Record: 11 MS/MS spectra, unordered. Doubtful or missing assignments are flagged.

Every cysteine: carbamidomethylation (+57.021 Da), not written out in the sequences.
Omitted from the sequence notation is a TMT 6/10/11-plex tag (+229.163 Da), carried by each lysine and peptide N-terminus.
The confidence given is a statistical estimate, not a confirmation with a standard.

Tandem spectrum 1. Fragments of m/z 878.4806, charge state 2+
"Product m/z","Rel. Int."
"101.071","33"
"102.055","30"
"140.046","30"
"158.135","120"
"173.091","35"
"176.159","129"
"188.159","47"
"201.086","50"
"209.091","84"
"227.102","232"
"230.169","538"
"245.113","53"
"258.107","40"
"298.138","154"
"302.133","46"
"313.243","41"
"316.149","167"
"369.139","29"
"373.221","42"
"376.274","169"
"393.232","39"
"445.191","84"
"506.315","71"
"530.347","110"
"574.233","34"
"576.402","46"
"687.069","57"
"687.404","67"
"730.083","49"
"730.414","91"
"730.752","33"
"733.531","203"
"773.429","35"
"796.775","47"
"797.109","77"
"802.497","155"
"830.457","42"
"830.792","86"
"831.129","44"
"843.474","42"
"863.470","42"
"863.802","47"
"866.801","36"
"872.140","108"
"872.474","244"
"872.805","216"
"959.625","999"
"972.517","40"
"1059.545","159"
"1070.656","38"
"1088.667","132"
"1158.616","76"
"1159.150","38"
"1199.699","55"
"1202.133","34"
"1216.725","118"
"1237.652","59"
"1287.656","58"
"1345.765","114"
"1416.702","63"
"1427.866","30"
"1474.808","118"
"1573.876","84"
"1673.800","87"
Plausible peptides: none found
Observed mass: 1754.947 Da

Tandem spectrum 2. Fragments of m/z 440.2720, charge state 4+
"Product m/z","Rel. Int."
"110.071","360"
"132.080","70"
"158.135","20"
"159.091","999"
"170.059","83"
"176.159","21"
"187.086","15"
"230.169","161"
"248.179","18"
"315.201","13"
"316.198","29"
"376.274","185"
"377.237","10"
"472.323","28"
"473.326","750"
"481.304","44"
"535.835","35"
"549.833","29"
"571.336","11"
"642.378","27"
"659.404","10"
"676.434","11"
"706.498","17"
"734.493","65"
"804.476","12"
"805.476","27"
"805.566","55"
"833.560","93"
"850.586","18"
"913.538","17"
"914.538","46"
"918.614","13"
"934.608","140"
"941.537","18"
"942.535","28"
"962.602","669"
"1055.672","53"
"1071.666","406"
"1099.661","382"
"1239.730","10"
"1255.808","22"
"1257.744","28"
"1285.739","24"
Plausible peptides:
* FKVEHWPK - high
Theoretical neutral mass: 1757.0597 Da | Explained intensity: 86% | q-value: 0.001 | Observed mass: 1757.059 Da | Residues whose order the peaks leave open: none
Annotation:
y1: 376.27
y2: 473.33
y3: 659.40
b1: 377.24
b2: 734.49
b3: 833.56
b4: 962.60
b5: 1099.66
b6: 1285.74
y3-NH3: 642.38
a2: 706.50
a3: 805.57
a4: 934.61
a5: 1071.67
a6: 1257.74
immonium H: 110.07
immonium W: 159.09
intact tag: 230.17

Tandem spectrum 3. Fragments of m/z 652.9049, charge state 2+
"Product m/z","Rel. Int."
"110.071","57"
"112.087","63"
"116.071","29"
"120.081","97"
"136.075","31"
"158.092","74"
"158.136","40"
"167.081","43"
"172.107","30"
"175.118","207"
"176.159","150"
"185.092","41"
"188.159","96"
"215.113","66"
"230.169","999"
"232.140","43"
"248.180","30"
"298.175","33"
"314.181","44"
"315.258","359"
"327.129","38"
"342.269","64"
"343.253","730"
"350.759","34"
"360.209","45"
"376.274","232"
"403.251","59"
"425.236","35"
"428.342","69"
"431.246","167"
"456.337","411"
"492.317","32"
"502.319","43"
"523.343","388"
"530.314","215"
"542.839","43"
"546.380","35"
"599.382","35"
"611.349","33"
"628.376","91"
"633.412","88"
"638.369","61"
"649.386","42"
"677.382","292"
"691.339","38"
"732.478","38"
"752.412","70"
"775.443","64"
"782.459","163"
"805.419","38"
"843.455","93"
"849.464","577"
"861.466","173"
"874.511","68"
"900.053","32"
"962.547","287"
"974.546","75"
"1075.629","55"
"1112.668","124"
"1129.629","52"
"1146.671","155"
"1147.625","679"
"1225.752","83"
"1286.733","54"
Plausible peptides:
* ILPNDFK - fairly high
Theoretical neutral mass: 1303.7906 Da | Explained intensity: 52% | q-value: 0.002 | Observed mass: 1303.795 Da | Residues whose order the peaks leave open: none
Annotation:
y1: 376.27
y2: 523.34
y3: 638.37
y4: 752.41
y5: 849.46
y5++: 425.24
y6: 962.55
b1: 343.25
b2: 456.34
b5: 782.46
a1: 315.26
a2: 428.34
int PND: 327.13
immonium F: 120.08
intact tag: 230.17

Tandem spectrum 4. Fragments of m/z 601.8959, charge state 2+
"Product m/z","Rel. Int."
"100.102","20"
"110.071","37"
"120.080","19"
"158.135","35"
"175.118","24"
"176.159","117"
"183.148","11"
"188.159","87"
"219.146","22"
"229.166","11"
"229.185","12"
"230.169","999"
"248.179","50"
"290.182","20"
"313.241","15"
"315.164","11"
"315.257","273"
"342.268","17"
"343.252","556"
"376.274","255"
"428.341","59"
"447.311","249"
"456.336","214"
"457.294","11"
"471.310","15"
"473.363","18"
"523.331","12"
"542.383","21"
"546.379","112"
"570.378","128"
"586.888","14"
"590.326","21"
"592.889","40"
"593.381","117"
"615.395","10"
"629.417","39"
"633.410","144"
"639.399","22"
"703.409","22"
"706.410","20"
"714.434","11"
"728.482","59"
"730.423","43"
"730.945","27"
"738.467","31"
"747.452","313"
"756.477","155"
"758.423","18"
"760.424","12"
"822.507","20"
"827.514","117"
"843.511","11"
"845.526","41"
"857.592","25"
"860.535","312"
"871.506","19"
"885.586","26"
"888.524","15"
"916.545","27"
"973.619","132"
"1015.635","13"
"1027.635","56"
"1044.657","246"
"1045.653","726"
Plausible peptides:
* LINSVAK - fairly high
Theoretical neutral mass: 1201.7800 Da | Explained intensity: 67% | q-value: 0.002 | Observed mass: 1201.777 Da | Residues whose order the peaks leave open: none
Annotation:
y1: 376.27
y2: 447.31
y3: 546.38
y4: 633.41
y5: 747.45
y6: 860.54
b1: 343.25
b2: 456.34
b3: 570.38
b5: 756.48
b6: 827.51
y4-H2O: 615.40
y5-NH3: 730.42
y6-NH3: 843.51
b4-H2O: 639.40
b5-H2O: 738.47
a1: 315.26
a2: 428.34
a3: 542.38
a5: 728.48
precursor-H2O++: 592.89
precursor-NH3++: 593.38
int INS: 315.16
intact tag: 230.17

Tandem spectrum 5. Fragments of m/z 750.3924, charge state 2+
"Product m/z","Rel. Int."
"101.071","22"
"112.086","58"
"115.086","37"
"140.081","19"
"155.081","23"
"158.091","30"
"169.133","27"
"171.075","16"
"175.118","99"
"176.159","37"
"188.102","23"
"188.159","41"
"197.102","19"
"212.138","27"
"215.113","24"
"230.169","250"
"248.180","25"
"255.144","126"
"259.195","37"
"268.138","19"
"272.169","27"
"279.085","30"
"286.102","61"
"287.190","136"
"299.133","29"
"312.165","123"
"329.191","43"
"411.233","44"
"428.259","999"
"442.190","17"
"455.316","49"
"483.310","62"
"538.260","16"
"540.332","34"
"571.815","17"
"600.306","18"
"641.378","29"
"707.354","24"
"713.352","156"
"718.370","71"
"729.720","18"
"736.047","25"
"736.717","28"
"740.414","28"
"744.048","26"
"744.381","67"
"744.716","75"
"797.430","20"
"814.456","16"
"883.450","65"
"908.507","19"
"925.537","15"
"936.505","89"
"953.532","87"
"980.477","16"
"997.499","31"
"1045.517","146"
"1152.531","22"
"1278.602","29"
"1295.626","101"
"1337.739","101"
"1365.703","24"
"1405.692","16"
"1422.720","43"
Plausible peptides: unassigned
Observed mass: 1498.770 Da

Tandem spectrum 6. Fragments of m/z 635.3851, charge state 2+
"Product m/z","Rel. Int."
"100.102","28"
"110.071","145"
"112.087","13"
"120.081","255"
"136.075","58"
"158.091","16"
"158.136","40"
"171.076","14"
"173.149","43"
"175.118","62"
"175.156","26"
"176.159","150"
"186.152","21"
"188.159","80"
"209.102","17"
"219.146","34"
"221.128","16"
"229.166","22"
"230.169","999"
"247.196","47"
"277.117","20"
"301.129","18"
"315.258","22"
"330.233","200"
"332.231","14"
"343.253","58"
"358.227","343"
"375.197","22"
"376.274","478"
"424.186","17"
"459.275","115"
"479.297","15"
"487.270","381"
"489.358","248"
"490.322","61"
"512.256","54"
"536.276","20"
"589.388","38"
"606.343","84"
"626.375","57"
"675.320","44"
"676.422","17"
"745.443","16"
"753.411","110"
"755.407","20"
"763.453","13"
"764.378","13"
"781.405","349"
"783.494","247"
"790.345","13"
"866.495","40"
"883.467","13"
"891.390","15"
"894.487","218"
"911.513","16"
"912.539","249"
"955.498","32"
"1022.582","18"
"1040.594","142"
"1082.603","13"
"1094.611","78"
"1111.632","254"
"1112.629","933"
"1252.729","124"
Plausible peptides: no reliable match
Observed mass: 1268.756 Da

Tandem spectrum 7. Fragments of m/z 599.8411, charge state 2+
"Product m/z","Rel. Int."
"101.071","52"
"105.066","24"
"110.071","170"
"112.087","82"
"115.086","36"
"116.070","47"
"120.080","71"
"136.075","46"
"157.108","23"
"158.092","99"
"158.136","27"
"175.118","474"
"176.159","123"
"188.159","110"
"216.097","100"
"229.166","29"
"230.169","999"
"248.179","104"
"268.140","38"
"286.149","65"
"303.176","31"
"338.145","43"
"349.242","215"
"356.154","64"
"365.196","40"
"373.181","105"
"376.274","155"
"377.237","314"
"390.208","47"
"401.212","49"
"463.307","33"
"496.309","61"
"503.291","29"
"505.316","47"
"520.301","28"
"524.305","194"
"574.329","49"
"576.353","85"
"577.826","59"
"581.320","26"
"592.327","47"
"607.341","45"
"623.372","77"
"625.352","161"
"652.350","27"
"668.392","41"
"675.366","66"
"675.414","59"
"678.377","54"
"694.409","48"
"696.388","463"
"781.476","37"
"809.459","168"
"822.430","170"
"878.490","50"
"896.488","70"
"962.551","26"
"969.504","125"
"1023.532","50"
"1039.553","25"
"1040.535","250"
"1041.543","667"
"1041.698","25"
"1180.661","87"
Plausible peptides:
* FFTAISQR - high
Theoretical neutral mass: 1197.6709 Da | Explained intensity: 52% | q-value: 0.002 | Observed mass: 1197.668 Da | Residues whose order the peaks leave open: none
Annotation:
y1: 175.12
y2: 303.18
y3: 390.21
y4: 503.29
y5: 574.33
b1: 377.24
b2: 524.31
b3: 625.35
b4: 696.39
y1-H2O: 157.11
y1-NH3: 158.09
y2-NH3: 286.15
y3-NH3: 373.18
b3-H2O: 607.34
b4-H2O: 678.38
b6-H2O: 878.49
a1: 349.24
a2: 496.31
a4: 668.39
immonium Q: 101.07
immonium R-NH3: 112.09
immonium F: 120.08
intact tag: 230.17

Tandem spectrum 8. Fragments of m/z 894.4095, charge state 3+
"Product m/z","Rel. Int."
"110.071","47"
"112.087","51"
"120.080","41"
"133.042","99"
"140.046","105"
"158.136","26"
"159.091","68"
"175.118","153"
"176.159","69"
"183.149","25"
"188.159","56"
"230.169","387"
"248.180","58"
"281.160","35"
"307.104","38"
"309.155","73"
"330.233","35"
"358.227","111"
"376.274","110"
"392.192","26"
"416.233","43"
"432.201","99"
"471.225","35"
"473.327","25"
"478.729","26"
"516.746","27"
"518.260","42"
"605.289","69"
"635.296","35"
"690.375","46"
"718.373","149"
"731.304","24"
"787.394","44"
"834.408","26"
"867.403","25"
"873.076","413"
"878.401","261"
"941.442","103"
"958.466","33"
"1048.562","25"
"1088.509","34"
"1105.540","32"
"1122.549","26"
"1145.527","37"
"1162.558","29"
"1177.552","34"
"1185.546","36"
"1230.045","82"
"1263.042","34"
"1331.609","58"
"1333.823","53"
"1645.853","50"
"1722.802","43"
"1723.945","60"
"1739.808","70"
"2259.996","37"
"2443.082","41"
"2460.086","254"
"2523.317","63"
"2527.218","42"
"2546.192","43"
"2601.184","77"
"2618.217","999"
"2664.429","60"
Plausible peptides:
* QCSLCPPNM(ox)WGFPLCRPCR - high
Theoretical neutral mass: 2680.2156 Da | Explained intensity: 47% | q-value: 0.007 | Observed mass: 2680.207 Da | Residues whose order the peaks leave open: P6-W10, P13-R16, P17-C18
Annotation:
y1: 175.12
y3: 432.20
y7: 958.47
y8: 1105.54
y9: 1162.56
b1: 358.23
b2: 518.26
b3: 605.29
b4: 718.37
b5: 878.40
y5-NH3: 731.30
y7-NH3: 941.44
y7-NH3++: 471.23
y8-NH3: 1088.51
y9-NH3: 1145.53
y10-NH3: 1331.61
y14-CH4SO: 1739.81
y18-CH4SO: 2260.00
a1: 330.23
a4: 690.38
precursor-CH4SO+++: 873.08
int PPN: 309.16
immonium R-NH3: 112.09
immonium F: 120.08
immonium C(cam): 133.04
immonium W: 159.09
intact tag: 230.17

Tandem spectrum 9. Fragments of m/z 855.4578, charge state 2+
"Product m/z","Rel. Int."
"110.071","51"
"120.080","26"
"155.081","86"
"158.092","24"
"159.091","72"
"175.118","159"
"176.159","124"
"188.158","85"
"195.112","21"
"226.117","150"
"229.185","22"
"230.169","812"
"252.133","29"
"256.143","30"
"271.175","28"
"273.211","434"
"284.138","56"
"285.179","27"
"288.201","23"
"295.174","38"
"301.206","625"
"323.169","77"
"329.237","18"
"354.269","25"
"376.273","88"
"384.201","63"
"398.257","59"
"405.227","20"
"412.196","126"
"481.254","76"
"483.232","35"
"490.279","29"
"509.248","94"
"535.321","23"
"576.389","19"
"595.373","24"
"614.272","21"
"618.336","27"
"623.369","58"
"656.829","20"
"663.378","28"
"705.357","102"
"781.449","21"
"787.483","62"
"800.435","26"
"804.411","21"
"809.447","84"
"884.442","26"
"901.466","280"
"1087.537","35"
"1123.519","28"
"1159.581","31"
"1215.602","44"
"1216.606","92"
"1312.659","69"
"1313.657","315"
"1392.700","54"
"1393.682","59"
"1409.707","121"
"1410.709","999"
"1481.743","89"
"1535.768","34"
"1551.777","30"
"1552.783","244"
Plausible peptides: unassigned
Observed mass: 1708.901 Da

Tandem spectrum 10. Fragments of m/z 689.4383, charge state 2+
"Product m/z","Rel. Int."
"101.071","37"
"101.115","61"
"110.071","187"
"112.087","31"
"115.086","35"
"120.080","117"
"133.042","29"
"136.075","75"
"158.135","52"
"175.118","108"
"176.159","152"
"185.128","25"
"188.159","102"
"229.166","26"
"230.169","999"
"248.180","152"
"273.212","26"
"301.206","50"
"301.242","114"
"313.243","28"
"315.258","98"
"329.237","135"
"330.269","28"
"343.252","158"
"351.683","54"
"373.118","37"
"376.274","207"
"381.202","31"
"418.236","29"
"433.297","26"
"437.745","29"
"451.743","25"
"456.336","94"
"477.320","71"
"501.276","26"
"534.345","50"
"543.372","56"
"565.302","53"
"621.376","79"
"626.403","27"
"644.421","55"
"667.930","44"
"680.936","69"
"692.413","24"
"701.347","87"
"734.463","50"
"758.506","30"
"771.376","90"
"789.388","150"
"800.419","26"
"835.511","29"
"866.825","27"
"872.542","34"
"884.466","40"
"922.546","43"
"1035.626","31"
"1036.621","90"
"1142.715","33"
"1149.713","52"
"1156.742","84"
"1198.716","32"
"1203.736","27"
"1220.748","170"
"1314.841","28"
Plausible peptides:
* LLSTLSGTK - high
Theoretical neutral mass: 1376.8645 Da | Explained intensity: 42% | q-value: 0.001 | Observed mass: 1376.862 Da | Residues whose order the peaks leave open: none
Annotation:
y1: 376.27
y2: 477.32
y3: 534.35
y4: 621.38
y5: 734.46
y6: 835.51
y7: 922.55
y8: 1035.63
b1: 343.25
b2: 456.34
b3: 543.37
b4: 644.42
b4-H2O: 626.40
a1: 315.26
precursor-NH3++: 680.94
intact tag: 230.17

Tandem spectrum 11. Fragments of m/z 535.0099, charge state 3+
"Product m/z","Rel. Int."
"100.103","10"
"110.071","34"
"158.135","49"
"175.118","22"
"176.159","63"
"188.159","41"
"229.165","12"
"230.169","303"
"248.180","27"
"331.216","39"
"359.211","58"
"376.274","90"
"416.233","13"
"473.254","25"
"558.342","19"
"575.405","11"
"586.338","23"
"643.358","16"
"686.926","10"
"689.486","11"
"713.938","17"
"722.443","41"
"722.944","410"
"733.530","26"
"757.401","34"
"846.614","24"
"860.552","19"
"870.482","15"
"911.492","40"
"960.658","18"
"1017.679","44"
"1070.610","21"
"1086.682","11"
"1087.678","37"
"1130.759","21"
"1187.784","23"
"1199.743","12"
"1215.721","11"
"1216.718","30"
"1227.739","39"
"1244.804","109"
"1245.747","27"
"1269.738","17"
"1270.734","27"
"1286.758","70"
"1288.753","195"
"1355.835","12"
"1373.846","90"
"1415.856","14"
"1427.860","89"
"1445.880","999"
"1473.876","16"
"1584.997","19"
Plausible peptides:
* EGNLLNKK - low
* EGNLNLKK - very low
The order of two neighbouring residues is in doubt.
Observed mass: 1602.008 Da
Annotation for the leading candidate:
y1: 376.27
y2: 733.53
y4: 960.66
y6: 1187.78
y7: 1244.80
b1: 359.21
b2: 416.23
b4: 643.36
b6: 870.48
b7: 1227.74
a1: 331.22
a7: 1199.74
intact tag: 230.17

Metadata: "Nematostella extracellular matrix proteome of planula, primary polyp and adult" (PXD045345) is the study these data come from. Organism(s): Nematostella vectensis. Proteins were proteolysed with trypsin. Instrument used: Q Exactive.